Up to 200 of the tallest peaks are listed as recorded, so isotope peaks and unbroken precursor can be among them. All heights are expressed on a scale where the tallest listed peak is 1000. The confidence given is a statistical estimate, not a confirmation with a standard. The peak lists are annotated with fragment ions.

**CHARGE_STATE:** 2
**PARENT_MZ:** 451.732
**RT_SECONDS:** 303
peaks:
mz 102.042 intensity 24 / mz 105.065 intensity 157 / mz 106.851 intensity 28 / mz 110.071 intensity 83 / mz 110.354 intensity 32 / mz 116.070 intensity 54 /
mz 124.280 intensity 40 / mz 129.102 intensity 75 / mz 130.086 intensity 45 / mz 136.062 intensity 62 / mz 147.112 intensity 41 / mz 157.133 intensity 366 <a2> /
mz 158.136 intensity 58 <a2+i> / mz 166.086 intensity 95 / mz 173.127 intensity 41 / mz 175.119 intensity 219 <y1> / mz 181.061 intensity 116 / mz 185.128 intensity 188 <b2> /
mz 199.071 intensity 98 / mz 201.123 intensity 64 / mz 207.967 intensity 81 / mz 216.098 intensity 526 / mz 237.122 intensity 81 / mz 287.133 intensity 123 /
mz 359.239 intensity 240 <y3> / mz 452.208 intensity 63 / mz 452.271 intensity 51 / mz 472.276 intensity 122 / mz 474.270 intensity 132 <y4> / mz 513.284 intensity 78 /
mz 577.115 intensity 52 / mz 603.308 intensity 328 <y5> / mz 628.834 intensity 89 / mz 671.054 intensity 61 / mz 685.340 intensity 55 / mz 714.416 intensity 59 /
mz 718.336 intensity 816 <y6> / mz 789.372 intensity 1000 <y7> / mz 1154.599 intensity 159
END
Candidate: IADEDALR (0.99)
Modifications: none; Chemical formula: C37H63N11O15; Theoretical neutral mass: 901.4505 Da; Matched intensity: 56%; Bond coverage: 6 of 7; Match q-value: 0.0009; Neutral mass: 901.449 Da; Residues the ladder does not order: A6-L7

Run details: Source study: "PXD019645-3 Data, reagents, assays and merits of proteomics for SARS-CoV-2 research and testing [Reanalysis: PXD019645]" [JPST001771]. Experimental condition: material: cells. Proteins were cut into peptides with trypsin. Acquisition instrument: Orbitrap Fusion Lumos.